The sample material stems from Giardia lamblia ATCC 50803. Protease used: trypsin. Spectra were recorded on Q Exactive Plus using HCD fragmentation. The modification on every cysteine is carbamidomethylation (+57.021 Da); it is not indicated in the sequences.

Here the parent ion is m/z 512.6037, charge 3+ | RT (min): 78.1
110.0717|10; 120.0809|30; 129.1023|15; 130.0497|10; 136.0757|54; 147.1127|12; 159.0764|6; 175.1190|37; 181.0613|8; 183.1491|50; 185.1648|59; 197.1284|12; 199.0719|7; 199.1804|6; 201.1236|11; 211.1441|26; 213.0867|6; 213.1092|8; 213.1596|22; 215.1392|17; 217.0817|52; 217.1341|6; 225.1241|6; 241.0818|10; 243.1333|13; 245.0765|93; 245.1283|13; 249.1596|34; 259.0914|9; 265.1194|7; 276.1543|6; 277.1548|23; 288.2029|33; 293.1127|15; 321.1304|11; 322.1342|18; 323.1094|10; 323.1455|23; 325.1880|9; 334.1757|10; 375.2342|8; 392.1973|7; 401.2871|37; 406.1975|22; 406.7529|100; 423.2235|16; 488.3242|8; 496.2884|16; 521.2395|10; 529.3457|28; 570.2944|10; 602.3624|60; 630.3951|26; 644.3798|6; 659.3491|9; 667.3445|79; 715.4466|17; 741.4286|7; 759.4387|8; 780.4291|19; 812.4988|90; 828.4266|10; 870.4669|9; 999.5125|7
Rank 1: IYELEEETQILR
Probability: 0.99
Modified residues: none | Calculated monoisotopic mass: 1534.7879 Da | Matched intensity: 23% | Bond coverage: 8 of 11 | Organism: Giardia intestinalis | Measured neutral mass: 1534.789 Da | Order taken from the database: I1-Y2, L4-E6
Annotation: Imm-Y 136.0757 | y1+ 175.1190 | a2+ 249.1596 | b2+ 277.1548 | y2+ 288.2029 | y3+ 401.2871 | b3+ 406.1975 | y4+ 529.3457 | y5+ 630.3951 | y6-H2O+ 741.4286 | y6+ 759.4387 | y7-H2O+ 870.4669 | y8-H2O+ 999.5125
Likely also present: VLPINLLSR, charge 2, m/z 512.83; its peaks: b2+ 213.1596 | y3+ 375.2342 | y5+ 602.3624 | y6+ 715.4466 | y7+ 812.4988